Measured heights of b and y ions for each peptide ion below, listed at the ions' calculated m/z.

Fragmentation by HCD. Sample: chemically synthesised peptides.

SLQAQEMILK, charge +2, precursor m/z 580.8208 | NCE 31
147.113 217 y1
201.123 376 b2
260.197 246 y2
329.182 174 b3
373.281 130 y3
381.215 29 y6 2+
400.219 43 b4
480.763 58 y8 2+
504.321 159 y4
633.364 261 y5
761.423 319 y6
832.460 999 y7
960.518 622 y8

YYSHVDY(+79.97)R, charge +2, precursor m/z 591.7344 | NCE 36
175.119 90 y1
327.134 80 b2
385.155 480 y5 2+
414.166 20 b3
418.149 999 y2
428.671 300 y6 2+
510.203 120 y7 2+
533.176 390 y3
551.225 30 b4
632.244 609 y4
650.293 10 b5
765.320 40 b6
769.303 250 y5
856.335 519 y6
1019.398 80 y7

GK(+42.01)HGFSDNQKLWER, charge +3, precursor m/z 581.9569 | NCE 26
175.119 90 y1
228.134 150 b2
302.166 10 y4 2+
304.162 30 y2
365.193 130 b3
366.214 50 y5 2+
422.215 30 b4
430.243 20 y6 2+
443.196 50 b8 2+
487.264 260 y7 2+
490.241 220 y3
507.225 30 b9 2+
544.778 20 y8 2+
569.283 50 b5
571.273 40 b10 2+
588.294 100 y9 2+
603.325 430 y4
627.815 90 b11 2+
656.315 30 b6
661.828 110 y10 2+
690.339 709 y11 2+
720.855 20 b12 2+
731.420 180 y5
758.868 999 y12 2+
771.342 150 b7
785.376 40 b13 2+
859.478 10 y6
885.385 60 b8
973.521 20 y7
1013.444 110 b9

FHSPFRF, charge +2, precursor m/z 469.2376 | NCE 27
166.086 20 y1
285.135 789 b2
372.167 140 b3
386.698 240 b6 2+
395.703 350 y6 2+
566.309 440 y4
653.341 999 y5
790.399 30 y6

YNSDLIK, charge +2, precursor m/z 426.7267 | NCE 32
147.113 519 y1
260.197 430 y2
278.114 190 b2
365.146 20 b3
373.281 250 y3
480.173 50 b4
488.308 130 y4
575.340 719 y5
593.257 10 b5
689.383 999 y6

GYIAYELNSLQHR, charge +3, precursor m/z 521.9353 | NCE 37
175.119 430 y1
221.092 450 b2
312.178 340 y2
320.680 40 y5 2+
334.176 160 b3
377.701 50 y6 2+
434.243 90 y7 2+
440.236 290 y3
498.765 70 y8 2+
553.320 250 y4
580.296 90 y9 2+
615.815 100 y10 2+
640.353 559 y5
754.395 999 y6
867.480 709 y7
996.522 440 y8
1159.585 100 y9
1230.623 50 y10

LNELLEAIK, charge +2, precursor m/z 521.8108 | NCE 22
147.113 190 y1
228.134 749 b2
260.197 50 y2
331.234 120 y3
357.177 350 b3
408.247 10 y7 2+
460.277 300 y4
465.269 120 y8 2+
470.261 150 b4
573.361 749 y5
583.345 50 b5
686.445 470 y6
712.388 20 b6
783.425 40 b7
815.487 999 y7
896.509 50 b8
929.530 390 y8

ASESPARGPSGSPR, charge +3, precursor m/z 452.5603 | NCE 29
159.076 120 b2
288.119 20 b3
375.151 20 b4
442.738 80 y9 2+
491.265 999 y10 2+
534.781 879 y11 2+
599.302 679 y12 2+
600.310 30 y6
642.818 280 y13 2+

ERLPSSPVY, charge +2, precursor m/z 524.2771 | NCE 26
182.081 709 y1
281.150 20 y2
286.151 30 b2
335.680 20 b6 2+
378.202 230 y3
384.206 649 b7 2+
399.235 40 b3
433.740 180 b8 2+
465.234 30 y4
583.320 60 b5
649.319 30 y6
670.352 699 b6
762.403 20 y7
866.473 999 b8